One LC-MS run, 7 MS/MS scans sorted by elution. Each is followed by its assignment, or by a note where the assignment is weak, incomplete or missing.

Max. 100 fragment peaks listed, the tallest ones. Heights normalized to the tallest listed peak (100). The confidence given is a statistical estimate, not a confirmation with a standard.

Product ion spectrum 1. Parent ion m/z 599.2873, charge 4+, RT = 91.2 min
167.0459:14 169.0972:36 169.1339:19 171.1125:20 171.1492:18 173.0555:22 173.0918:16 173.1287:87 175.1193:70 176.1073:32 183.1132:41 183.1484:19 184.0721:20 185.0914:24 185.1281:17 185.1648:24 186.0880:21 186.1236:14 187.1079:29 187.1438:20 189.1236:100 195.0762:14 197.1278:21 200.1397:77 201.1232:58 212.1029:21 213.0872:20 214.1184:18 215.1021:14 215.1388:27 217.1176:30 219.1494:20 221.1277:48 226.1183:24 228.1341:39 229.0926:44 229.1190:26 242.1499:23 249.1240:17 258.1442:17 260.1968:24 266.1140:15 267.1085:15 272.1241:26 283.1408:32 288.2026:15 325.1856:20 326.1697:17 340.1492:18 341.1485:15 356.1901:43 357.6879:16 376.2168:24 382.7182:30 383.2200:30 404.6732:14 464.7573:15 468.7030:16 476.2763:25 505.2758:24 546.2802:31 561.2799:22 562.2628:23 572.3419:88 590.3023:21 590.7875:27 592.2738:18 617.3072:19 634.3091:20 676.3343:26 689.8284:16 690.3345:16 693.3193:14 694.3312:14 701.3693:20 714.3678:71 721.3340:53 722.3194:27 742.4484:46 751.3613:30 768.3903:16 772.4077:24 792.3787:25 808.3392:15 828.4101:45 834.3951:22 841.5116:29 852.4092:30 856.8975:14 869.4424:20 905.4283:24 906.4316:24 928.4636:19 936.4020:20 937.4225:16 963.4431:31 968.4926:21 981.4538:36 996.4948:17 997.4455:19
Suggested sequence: LPNAHC[Carbamidomethyl]LDQFSNPANPAAHYR via the M+1 peak (prob. 85%)
Monoisotopic mass: 2392.1131 Da; Matched intensity: 13%; Taxon: Caenorhabditis elegans; Residues the ladder does not order: L1-N3, A4-C6, L7-N12, P13-A14, A18-Y20
Explained peaks:
  175.1193 y1
  546.2802 y4
  617.3072 y5
  714.3678 y6
  357.6879 y6²⁺
  828.4101 y7
  996.4948 y9
  325.1856 b3
  693.3193 b6
  590.7875 y11-NH3²⁺
  258.1442 b5-H2O²⁺
  183.1484 a2

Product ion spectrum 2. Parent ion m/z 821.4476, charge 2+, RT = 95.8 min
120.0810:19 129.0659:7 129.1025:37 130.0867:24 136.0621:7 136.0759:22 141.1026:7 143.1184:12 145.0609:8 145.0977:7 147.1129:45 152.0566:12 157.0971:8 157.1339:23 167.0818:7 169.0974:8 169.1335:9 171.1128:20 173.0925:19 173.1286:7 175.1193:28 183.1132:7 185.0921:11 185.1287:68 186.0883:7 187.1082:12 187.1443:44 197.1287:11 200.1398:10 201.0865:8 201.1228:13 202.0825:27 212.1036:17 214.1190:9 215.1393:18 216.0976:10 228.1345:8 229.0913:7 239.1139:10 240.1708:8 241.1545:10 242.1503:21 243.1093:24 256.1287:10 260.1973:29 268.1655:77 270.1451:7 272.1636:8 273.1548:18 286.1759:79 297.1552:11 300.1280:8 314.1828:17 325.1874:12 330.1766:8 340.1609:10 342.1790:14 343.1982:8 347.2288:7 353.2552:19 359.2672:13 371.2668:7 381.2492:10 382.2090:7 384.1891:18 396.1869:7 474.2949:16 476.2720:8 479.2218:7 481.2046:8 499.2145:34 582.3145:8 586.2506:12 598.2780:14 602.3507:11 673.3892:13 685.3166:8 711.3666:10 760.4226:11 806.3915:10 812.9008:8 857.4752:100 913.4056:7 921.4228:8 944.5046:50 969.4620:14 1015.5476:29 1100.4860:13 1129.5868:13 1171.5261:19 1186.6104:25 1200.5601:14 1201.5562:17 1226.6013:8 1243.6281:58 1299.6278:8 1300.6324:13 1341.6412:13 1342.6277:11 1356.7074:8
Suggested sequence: LATLGGNASPSAQDVLK (prob. 99%)
Monoisotopic mass: 1640.8733 Da; Matched intensity: 61%; Taxon: Caenorhabditis elegans; Residues the ladder does not order: L1-A2
Explained peaks:
  147.1129 y1
  260.1973 y2
  359.2672 y3
  474.2949 y4
  602.3507 y5
  673.3892 y6
  760.4226 y7
  857.4752 y8
  944.5046 y9
  1015.5476 y10
  1129.5868 y11
  1186.6104 y12
  1243.6281 y13
  1356.7074 y14
  185.1287 b2
  286.1759 b3
  129.1025 y1-H2O
  130.0867 y1-NH3
  1226.6013 y13-NH3
  268.1655 b3-H2O
  381.2492 b4-H2O
  157.1339 a2
  143.1184 internal LG-CO
  145.0977 internal AT-CO
  157.0971 internal SP-CO
  167.0818 internal SP-H2O
  171.1128 internal LG
  173.0925 internal AT
  185.0921 internal SP
  186.0883 internal NA
  187.1443 internal TL-CO
  197.1287 internal TL-H2O
  215.1393 internal TL
  228.1345 internal LGG
  229.0913 internal GGN
  243.1093 internal GNA
  256.1287 internal ASP
  300.1280 internal GGNA
  342.1790 internal LGGN
  343.1982 internal ATLG
  384.1891 internal PSAQ
  499.2145 internal PSAQD

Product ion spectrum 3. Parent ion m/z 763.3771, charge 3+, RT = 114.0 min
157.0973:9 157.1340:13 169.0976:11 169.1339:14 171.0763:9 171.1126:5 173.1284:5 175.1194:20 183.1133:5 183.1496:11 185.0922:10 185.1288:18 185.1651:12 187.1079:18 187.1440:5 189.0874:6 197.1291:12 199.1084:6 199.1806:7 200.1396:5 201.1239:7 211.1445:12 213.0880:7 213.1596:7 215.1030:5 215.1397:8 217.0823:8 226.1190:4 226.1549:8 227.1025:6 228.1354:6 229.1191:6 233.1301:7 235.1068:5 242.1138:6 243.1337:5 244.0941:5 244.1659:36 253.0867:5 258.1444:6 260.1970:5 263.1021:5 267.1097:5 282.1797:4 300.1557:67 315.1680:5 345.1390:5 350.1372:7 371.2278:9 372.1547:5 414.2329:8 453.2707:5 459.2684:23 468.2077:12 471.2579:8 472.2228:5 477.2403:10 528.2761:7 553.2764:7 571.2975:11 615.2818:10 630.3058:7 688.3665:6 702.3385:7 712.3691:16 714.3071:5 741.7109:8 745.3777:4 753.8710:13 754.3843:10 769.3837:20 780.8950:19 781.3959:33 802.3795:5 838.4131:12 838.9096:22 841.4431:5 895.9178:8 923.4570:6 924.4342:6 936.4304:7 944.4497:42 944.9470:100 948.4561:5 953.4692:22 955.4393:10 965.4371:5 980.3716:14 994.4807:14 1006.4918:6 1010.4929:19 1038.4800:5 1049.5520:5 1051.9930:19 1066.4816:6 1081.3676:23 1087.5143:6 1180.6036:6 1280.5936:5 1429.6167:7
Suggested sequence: LADVPDDGETFREGPLDINGR via the M+2 peak (prob. 90%)
Monoisotopic mass: 2285.0924 Da; Matched intensity: 36%; Taxon: Caenorhabditis elegans; Residues the ladder does not order: L1-A2, G8-D17, I18-G20
Explained peaks:
  175.1194 y1
  459.2684 y4
  780.8950 y14²⁺
  838.4131 y15²⁺
  895.9178 y16²⁺
  944.4497 y17²⁺
  185.1288 b2
  300.1557 b3
  953.4692 y9-NH3
  477.2403 y9-NH3²⁺
  157.1340 a2
  781.3959 y14²⁺ isotope
  838.9096 y15²⁺ isotope
  944.9470 y17²⁺ isotope

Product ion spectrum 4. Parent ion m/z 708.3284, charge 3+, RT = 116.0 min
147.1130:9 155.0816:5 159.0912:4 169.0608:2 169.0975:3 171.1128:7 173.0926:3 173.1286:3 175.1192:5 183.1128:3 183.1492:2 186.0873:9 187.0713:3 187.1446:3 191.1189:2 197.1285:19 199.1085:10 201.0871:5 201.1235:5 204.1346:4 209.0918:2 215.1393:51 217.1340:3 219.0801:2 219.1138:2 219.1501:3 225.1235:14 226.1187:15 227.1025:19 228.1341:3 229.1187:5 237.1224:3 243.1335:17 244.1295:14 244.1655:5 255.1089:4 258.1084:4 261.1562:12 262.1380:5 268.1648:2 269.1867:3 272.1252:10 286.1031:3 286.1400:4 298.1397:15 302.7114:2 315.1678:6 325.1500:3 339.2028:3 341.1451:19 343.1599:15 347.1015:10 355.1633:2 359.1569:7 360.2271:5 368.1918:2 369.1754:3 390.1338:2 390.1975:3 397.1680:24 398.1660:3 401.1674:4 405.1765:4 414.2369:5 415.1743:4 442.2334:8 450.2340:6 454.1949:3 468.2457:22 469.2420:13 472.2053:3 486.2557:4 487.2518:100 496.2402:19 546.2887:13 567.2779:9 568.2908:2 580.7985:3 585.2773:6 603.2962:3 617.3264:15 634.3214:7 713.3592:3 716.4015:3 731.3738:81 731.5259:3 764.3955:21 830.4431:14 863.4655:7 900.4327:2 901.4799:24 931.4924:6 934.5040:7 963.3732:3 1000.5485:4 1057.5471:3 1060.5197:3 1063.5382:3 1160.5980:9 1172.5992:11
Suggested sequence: AN[Deamidated]C[Carbamidomethyl]IDSTAEPEAVFAGEVNK (prob. 95%)
Monoisotopic mass: 2121.9525 Da; Matched intensity: 29%; Taxon: Caenorhabditis elegans; Residues the ladder does not order: A1-N2, I4-S6, T7-E9, G16-E17
Explained peaks:
  147.1130 y1
  261.1562 y2
  360.2271 y3
  546.2887 y5
  617.3264 y6
  764.3955 y7
  863.4655 y8
  934.5040 y9
  1063.5382 y10
  1160.5980 y11
  580.7985 y11²⁺
  731.3738 y14²⁺
  187.0713 b2
  347.1015 b3
  963.3732 b9
  244.1295 y2-NH3
  169.0608 b2-H2O
  258.1084 internal AGE
  286.1400 internal GEV
  298.1397 internal AEP
  325.1500 internal EVN-H2O
  343.1599 internal EVN
  405.1765 internal FAGE

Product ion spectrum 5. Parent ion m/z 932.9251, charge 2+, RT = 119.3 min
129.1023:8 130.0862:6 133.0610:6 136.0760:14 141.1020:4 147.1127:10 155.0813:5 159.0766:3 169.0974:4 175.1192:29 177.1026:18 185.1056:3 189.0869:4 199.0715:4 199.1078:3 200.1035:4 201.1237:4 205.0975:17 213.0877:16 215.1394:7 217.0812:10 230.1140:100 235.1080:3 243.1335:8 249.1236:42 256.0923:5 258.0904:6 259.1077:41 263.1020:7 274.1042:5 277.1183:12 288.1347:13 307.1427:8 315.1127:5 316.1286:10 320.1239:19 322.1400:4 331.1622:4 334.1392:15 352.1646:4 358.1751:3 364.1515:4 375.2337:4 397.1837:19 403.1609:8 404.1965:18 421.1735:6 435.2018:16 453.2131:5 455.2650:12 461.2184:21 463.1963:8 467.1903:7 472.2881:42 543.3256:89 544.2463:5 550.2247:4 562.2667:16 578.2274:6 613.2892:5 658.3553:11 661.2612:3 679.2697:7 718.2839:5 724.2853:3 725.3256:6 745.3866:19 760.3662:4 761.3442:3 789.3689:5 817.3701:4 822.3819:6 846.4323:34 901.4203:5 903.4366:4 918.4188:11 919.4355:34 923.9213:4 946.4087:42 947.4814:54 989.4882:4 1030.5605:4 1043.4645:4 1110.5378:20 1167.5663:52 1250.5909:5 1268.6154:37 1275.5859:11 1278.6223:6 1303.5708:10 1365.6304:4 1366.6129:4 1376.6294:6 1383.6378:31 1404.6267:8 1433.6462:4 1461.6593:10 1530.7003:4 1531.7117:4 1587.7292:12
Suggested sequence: EFGFDTGYTTSDAPSIR via the M+1 peak (prob. 99%)
Monoisotopic mass: 1862.8323 Da; Matched intensity: 58%; Taxon: Caenorhabditis elegans; Residues the ladder does not order: E1-F2, S15-I16
Explained peaks:
  175.1192 y1
  375.2337 y3
  472.2881 y4
  543.3256 y5
  658.3553 y6
  745.3866 y7
  846.4323 y8
  947.4814 y9
  1110.5378 y10
  1167.5663 y11
  1268.6154 y12
  1383.6378 y13
  1530.7003 y14
  1587.7292 y15
  277.1183 b2
  334.1392 b3
  455.2650 y4-NH3
  1250.5909 y12-H2O
  1365.6304 y13-H2O
  1366.6129 y13-NH3
  259.1077 b2-H2O
  316.1286 b3-H2O
  463.1963 b4-H2O
  578.2274 b5-H2O
  679.2697 b6-H2O
  249.1236 a2
  141.1020 internal AP-CO
  159.0766 internal TG
  169.0974 internal AP
  177.1026 internal FG-CO
  189.0869 internal TS
  199.0715 internal DT-H2O
  201.1237 internal SI
  205.0975 internal FG
  217.0812 internal DT
  235.1080 internal FD-CO
  256.0923 internal DTG-H2O
  263.1020 internal FD
  274.1042 internal DTG
  320.1239 internal GFD
  322.1400 internal TGY
  352.1646 internal FGF
  364.1515 internal FDT
  421.1735 internal GFDT
  467.1903 internal FGFD
  136.0760 imm. Y
  1531.7117 y14 isotope

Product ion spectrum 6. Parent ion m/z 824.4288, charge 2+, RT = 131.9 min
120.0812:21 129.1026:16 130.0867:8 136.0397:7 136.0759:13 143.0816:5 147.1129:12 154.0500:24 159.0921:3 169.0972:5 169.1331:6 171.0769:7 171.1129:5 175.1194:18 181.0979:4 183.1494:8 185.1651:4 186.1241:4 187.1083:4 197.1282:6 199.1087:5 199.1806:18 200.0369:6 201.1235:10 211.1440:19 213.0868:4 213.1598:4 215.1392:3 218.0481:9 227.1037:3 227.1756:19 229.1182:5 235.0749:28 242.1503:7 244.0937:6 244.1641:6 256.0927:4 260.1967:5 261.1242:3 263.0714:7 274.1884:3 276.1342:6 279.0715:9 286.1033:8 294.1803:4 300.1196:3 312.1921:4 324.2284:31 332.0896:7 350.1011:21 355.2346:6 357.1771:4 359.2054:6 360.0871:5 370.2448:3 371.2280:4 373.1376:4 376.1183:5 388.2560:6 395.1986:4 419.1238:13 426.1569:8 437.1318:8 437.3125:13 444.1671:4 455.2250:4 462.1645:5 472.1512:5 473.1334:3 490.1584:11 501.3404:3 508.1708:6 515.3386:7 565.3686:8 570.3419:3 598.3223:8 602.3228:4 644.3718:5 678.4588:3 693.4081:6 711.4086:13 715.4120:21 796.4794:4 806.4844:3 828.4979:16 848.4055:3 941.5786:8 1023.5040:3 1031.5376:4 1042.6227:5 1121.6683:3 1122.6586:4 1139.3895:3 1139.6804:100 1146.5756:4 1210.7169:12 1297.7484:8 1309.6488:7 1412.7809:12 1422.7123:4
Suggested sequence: SM[Oxidation]DSAPTLIAEQLVR via the M+1 peak (prob. 99%)
Monoisotopic mass: 1645.8345 Da; Matched intensity: 41%; Taxon: Caenorhabditis elegans; Residues the ladder does not order: S1-M2, Q12-L13
Explained peaks:
  175.1194 y1
  274.1884 y2
  515.3386 y4
  644.3718 y5
  715.4120 y6
  828.4979 y7
  941.5786 y8
  1042.6227 y9
  1139.6804 y10
  570.3419 y10²⁺
  1210.7169 y11
  1297.7484 y12
  1412.7809 y13
  235.0749 b2
  350.1011 b3
  437.1318 b4
  508.1708 b5
  370.2448 y3-NH3
  1121.6683 y10-H2O
  1122.6586 y10-NH3
  171.0769 b2-CH4SO
  286.1033 b3-CH4SO
  332.0896 b3-H2O
  373.1376 b4-CH4SO
  419.1238 b4-H2O
  490.1584 b5-H2O
  294.1803 internal PTL-H2O
  312.1921 internal PTL
  357.1771 internal SAPT

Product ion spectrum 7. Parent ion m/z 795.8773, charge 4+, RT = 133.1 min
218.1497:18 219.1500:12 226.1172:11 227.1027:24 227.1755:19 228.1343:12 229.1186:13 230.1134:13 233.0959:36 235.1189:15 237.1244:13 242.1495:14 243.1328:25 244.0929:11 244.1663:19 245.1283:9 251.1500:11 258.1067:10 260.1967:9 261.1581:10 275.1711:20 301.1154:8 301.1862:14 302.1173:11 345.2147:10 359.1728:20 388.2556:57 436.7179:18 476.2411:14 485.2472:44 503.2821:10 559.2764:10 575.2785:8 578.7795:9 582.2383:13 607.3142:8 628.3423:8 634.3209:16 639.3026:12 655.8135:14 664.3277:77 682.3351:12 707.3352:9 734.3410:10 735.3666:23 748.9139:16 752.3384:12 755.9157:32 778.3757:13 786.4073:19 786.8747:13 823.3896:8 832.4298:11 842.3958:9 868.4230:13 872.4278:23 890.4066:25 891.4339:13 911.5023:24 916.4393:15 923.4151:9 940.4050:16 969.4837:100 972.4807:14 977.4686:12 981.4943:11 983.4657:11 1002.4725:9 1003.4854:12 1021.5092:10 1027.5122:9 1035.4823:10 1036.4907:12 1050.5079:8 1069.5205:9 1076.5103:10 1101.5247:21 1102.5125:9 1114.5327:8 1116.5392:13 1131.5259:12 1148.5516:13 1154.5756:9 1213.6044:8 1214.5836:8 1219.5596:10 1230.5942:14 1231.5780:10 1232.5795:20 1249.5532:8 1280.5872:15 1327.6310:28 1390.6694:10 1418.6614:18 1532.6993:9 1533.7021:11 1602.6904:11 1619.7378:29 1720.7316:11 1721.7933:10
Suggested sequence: MTSNGETQIFRDELNDPNFPHTMDLGAK via the M+2 peak (prob. 75%); MTSN[Deamidated]GETQIFRDELNDPNFPHTMDLGAK via the M+1 peak (prob. 15%)
The 1 Da shift has two readings: isotope or deamidation.
Taxon: Caenorhabditis elegans
Explained peaks (first sequence):
  218.1497 y2
  275.1711 y3
  388.2556 y4
  503.2821 y5
  634.3209 y6
  735.3666 y7
  872.4278 y8
  436.7179 y8²⁺
  969.4837 y9
  485.2472 y9²⁺
  1116.5392 y10
  1230.5942 y11
  1327.6310 y12
  664.3277 y12²⁺
  1035.4823 y18²⁺
  233.0959 b2
  476.2411 y9-H2O²⁺
  655.8135 y12-NH3²⁺
  302.1173 b3-H2O
  242.1495 internal LGA
  301.1154 internal NGE
  359.1728 internal PNF

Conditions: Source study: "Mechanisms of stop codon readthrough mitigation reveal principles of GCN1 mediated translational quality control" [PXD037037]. Species listed for the study: Caenorhabditis elegans and Homo sapiens. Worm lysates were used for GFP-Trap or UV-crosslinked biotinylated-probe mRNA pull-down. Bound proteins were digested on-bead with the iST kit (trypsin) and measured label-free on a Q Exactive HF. The proteins had been digested by trypsin. Note that the data were acquired on Q Exactive HF with HCD fragmentation.